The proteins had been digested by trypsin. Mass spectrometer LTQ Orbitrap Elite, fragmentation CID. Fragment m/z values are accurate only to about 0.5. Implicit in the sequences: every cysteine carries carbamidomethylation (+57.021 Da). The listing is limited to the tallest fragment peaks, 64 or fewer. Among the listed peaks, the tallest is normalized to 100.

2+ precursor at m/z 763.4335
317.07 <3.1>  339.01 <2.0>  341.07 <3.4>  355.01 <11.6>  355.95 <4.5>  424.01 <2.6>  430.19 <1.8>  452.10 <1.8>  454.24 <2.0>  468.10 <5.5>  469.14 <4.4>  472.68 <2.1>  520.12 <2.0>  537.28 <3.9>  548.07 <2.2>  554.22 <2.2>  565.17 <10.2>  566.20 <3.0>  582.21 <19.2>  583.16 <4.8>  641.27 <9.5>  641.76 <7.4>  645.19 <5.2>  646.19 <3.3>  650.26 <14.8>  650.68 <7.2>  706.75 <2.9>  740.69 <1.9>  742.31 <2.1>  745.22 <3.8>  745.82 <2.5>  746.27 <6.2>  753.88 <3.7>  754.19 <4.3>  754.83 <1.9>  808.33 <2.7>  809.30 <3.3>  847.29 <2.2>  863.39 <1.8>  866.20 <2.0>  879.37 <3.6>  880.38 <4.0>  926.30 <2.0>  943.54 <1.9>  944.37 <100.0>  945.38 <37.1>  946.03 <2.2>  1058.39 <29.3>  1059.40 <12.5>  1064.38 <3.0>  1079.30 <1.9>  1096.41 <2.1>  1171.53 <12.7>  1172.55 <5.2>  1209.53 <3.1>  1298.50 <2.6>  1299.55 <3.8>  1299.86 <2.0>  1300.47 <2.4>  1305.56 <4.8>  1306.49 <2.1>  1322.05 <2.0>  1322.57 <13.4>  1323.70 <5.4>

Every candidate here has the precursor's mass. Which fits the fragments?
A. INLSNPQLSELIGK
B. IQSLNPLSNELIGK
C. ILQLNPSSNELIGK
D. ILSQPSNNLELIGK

Option C: ILQLNPSSNELIGK. The b and y ion matches total 11 for A, 6 for B, 17 for C and 9 for D.

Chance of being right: 0.98
Assignments: y_9 = 944.37; y_9 M+1 = 945.38; y_10 = 1058.39; b_5 = 582.21; y_12++ = 650.26; b_12 = 1322.57; y_11 = 1171.53; y_10 M+1 = 1059.40; b_3 = 355.01; b_5-NH3 = 565.17; y_12-H2O++ = 641.27; b_4 = 468.10; b_12 M+1 = 1323.70; y_11 M+1 = 1172.55; b_12-NH3 = 1305.56; b_5 M+1 = 583.16; y_12 = 1299.55; y_3 = 317.07; b_11 = 1209.53; b_5-NH3 M+1 = 566.20; y_13++ = 706.75; a_5 = 554.22; y_8 = 847.29; b_12-NH3 M+1 = 1306.49; y_9++ = 472.68; b_10 = 1096.41; y_7-H2O = 742.31; y_9-H2O = 926.30; y_4 = 430.19